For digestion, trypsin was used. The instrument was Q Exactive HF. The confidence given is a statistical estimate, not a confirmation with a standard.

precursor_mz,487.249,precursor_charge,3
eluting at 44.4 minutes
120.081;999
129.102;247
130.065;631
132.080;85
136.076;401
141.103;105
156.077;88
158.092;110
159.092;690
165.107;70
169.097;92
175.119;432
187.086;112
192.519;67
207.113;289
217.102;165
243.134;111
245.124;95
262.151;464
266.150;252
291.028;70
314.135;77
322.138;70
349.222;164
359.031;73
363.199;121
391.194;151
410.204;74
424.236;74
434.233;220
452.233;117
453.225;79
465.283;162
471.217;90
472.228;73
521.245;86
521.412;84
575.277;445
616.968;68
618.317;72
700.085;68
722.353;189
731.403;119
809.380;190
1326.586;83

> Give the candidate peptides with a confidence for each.
KAPPAWSFSPQ(deam)SR (prob. 99%)

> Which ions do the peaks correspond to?
120.081: Imm-F
141.103: int(AP-CO)
158.092: y(1)-NH3+
159.092: Imm-W
169.097: int(AP)
175.119: y(1)+
245.124: y(2)-NH3+
262.151: y(2)+
266.150: int(APP)
314.135: int(SPQ(deam))
322.138: int(SFS)
391.194: y(3)+
434.233: b(8)-H2O++
465.283: b(5)+
471.217: y(4)-NH3+
575.277: y(5)+
722.353: y(6)+
809.380: y(7)+

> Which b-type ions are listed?
b5.

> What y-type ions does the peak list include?
y1, y2, y3, y5, y6 and y7.